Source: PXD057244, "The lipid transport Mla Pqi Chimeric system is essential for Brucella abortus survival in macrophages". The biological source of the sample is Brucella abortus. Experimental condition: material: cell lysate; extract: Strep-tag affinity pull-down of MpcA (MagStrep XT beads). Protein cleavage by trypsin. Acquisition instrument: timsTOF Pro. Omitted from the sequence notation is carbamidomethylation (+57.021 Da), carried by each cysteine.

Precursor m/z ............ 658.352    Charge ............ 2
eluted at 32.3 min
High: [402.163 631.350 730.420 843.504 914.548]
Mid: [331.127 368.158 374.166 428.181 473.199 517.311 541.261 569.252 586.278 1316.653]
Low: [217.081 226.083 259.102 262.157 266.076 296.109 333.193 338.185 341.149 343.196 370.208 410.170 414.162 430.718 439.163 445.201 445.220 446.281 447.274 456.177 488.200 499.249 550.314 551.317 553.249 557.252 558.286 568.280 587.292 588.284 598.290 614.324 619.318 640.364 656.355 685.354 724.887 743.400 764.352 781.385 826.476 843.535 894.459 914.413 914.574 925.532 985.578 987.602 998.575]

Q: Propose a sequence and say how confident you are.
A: SENAALVNALASR
Chance of being right: 99%
Competing matches: n/a

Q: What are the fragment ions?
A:
  843.50 y8
  631.35 y6
  730.42 y7
  914.55 y9
  402.16 b4
  473.20 b5
  569.25 b6-NH3
  331.13 b3
  586.28 b6
  374.17 a4
  517.31 y5
  985.58 y10
  370.21 internal-NAAL
  568.28 b6-H2O
  614.32 y6-NH3
  456.18 b5-NH3
  446.28 y4
  558.29 a6
  445.20 a5
  685.35 b7
  217.08 b2
  343.20 internal-ALAS
  550.31 y11^2
  781.39 b8-H2O
  333.19 y3
  826.48 y8-NH3

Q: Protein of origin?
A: Kinesin (BruAb1_1029, Q57DA5), residues 1078 to 1090.

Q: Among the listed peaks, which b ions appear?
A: b2, b3, b4, b5, b6 and b7.